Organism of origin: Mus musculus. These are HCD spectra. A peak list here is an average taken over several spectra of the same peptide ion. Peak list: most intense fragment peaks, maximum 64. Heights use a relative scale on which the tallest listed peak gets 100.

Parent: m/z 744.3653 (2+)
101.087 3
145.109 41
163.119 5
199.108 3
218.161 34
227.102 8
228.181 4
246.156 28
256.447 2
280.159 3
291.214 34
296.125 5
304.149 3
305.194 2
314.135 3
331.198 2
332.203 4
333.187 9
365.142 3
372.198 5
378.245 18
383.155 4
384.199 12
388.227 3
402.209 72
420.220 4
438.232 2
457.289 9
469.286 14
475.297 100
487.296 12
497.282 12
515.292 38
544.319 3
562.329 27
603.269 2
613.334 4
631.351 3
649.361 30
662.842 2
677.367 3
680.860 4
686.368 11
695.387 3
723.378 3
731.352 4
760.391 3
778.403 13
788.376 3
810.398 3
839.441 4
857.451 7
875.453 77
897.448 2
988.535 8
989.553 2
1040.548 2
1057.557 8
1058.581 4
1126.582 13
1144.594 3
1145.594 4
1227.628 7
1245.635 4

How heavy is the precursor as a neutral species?
It is 1486.716 Da, since (m/z − 1.00728) × 2 gives that value.

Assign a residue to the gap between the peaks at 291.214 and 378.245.
Taking the difference yields 87.031, in agreement with serine (S), residue mass 87.032.

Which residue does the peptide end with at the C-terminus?
K, lysine.

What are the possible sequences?
[+144.1021]-TSS[+79.9663]LPESSPSK[+144.1021]
Confidence in the match: 0.99
Alternatives: none found

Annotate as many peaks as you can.
291.214 is y1; 378.245 is y2; 475.297 is y3; 562.329 is y4; 649.361 is y5; 778.403 is y6; 875.453 is y7; 438.232 is y7(2+); 988.535 is y8; 246.156 is b1; 333.187 is b2; 457.289 is y3-18; 544.319 is y4-18; 631.351 is y5-18; 760.391 is y6-18; 857.451 is y7-18; 1057.557 is y9-98; 1144.594 is y10-98; 402.209 is b3-98; 515.292 is b4-98; 218.161 is a1; 305.194 is a2; 199.108 is int. PE-28; 227.102 is int. PE; 296.125 is int. PES-18; 314.135 is int. PES; 145.109 is intact tag; 989.553 is y8 iso1; 1145.594 is y10-98 iso1

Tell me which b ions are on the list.
b1 and b2.

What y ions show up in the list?
y1, y2, y3, y4, y5, y6, y7 and y8.

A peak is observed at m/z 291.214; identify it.
m/z 291.214 is y1: the last residue (K), charge 1+.

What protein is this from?
LIM domain and actin-binding protein 1 (Lima1, Q9ERG0), residues 365 to 375.